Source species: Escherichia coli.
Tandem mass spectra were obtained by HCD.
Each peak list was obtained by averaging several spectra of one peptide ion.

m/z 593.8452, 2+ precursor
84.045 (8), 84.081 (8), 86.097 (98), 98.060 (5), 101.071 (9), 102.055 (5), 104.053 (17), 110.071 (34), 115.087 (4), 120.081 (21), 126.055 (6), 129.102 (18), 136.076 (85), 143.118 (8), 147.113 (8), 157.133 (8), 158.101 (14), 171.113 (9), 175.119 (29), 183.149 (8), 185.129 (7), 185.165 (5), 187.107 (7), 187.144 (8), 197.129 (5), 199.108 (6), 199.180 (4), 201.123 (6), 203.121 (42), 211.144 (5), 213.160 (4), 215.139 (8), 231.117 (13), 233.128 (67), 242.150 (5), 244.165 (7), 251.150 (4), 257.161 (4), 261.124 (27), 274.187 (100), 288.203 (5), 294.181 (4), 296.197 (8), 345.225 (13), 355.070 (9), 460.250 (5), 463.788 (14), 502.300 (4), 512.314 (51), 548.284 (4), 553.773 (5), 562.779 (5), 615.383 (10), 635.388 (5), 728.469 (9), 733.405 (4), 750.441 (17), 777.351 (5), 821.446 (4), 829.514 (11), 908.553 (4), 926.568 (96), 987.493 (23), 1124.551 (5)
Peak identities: 175.119: y1, 274.187: y2, 502.300: y4, 615.383: y5, 728.469: y6, 829.514: y7, 926.568: y8, 463.788: y8^2, 512.314: y9^2, 261.124: b2, 257.161: y2-NH3, 908.553: y8-H2O, 233.128: a2, 171.113: internal PT-CO, 187.144: internal TL-CO, 197.129: internal TL-H2O, 199.108: internal PT, 215.139: internal TL, 86.097: immonium L/I, 136.076: immonium Y
Suggested sequence: YPPTLLLDVR (confident)
Elemental formula: C56H91N13O15; Protein match: Lactaldehyde dehydrogenase (aldA, P25553); Position in protein: 365-374